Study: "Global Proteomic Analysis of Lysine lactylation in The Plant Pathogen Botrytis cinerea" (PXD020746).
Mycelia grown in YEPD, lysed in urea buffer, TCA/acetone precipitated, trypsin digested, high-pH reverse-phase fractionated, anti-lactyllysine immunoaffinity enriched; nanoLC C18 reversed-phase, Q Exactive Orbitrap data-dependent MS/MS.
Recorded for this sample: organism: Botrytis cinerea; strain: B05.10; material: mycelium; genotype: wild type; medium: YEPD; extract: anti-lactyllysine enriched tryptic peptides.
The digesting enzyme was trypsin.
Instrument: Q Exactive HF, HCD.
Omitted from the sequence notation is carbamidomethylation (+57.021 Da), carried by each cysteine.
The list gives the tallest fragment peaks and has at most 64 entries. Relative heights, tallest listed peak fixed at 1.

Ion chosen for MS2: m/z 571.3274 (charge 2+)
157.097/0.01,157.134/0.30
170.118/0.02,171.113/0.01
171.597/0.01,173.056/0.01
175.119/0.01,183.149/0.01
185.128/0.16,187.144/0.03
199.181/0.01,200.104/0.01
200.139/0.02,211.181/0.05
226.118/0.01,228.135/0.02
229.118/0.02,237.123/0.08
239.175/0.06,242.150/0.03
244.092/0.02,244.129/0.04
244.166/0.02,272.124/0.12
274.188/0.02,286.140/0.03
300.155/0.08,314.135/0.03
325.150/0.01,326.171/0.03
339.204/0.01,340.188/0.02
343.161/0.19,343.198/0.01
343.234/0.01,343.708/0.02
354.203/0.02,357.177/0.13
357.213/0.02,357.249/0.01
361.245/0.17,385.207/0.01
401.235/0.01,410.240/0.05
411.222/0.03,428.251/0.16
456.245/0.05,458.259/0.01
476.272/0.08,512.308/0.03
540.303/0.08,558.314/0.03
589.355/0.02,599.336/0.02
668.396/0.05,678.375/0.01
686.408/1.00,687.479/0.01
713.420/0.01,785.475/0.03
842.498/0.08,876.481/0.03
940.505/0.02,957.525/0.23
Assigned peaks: 361.245 -> y2; 476.272 -> y3; 589.355 -> y4; 686.408 -> y5; 343.708 -> y5++; 785.475 -> y6; 842.498 -> y7; 957.525 -> y8; 185.128 -> b2; 300.155 -> b3; 357.177 -> b4; 456.245 -> b5; 343.234 -> y2-H2O; 458.259 -> y3-H2O; 668.396 -> y5-H2O; 940.505 -> y8-NH3; 157.134 -> a2; 428.251 -> a5; 157.097 -> internal GV; 173.056 -> internal DG; 229.118 -> internal LD; 272.124 -> internal DGV; 286.140 -> internal LDG; 326.171 -> internal PLD; 385.207 -> internal LDGV; 540.303 -> internal PLDK(hib)
Suggested sequence: ALDGVPLDK(hib)K
Confidence in the match: 90%
Runners-up: none
Modified residues: hydroxyisobutyrylation on K9; Calculated monoisotopic mass: 1140.6390 Da; Matched intensity: 73%; Bond coverage: 7 of 9; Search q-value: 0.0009; Measured neutral mass: 1140.640 Da; Order taken from the database: A1-L2, K9-K10